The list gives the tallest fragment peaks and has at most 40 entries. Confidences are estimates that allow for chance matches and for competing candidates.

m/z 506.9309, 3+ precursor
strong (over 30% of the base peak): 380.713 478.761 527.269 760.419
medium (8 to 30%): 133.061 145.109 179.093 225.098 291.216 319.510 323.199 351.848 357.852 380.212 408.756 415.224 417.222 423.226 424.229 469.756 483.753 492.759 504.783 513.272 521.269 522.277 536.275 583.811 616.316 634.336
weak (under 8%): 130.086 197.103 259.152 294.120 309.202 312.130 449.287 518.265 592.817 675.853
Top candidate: [iTRAQ4plex]-NNK[iTRAQ4plex]DSHSLTTN
Match probability: 99%
Next best: none in contention
Modifications: an iTRAQ 4-plex tag on the N-terminus and an iTRAQ 4-plex tag on K3 | Molecular formula: C56[13C]6H103N19[15N]2O23 | Backbone bonds with an ion: 8 of 10 | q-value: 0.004 | Measured neutral mass: 1517.771 Da | Stretches of unproven order: N2-K3
Annotated peaks: y1 = 133.06, cleaved tag = 145.11, SH-CO internal = 197.10, SH internal = 225.10, b1 = 259.15, SHS-H2O internal = 294.12, SHS internal = 312.13, b3^2 = 323.20, b4^2 = 380.71, b5-H2O^2 = 415.22, b5^2 = 424.23, b6-H2O^2 = 483.75, b6^2 = 492.76, b7-H2O^2 = 527.27, b7^2 = 536.28, b8-H2O^2 = 583.81, b8^2 = 592.82, b9-H2O^2 = 634.34, b4 = 760.42

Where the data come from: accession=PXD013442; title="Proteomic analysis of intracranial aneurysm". The sample under study is from Homo sapiens. Sample details: material: brain vessel tissue; groups in itraq mix: control and three intracranial aneurysm subgroups (pooled). Proteins were proteolysed with trypsin. Instrument = LTQ Orbitrap; fragmentation = HCD.